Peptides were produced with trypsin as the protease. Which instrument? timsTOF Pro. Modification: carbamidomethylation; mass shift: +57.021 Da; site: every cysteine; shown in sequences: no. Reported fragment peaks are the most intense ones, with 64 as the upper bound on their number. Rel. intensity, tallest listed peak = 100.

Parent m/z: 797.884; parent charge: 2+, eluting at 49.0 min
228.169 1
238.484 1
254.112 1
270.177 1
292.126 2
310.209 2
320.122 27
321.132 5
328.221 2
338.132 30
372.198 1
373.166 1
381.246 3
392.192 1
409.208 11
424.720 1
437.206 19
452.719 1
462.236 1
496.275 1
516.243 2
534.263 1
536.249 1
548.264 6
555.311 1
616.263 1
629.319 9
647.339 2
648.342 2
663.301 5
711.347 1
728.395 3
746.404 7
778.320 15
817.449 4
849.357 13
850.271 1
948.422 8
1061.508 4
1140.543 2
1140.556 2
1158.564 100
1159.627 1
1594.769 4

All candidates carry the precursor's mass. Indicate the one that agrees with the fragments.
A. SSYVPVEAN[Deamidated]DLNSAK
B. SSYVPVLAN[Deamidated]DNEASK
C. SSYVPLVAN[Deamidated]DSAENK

C: SSYVPLVAN[Deamidated]DSAENK.

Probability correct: 98%
Peak labels: 320.122: b3-H2O, 338.132: b3, 373.166: y3-NH3, 381.246: PLVA internal, 409.208: a4, 437.206: b4, 496.275: PLVAN[Deamidated] internal, 516.243: b5-H2O, 534.263: b5, 548.264: y5, 629.319: y12++, 647.339: b6, 663.301: y6, 728.395: b7-H2O, 746.404: b7, 778.320: y7, 817.449: b8, 849.357: y8, 948.422: y9, 1061.508: y10, 1140.556: y11-H2O, 1158.564: y11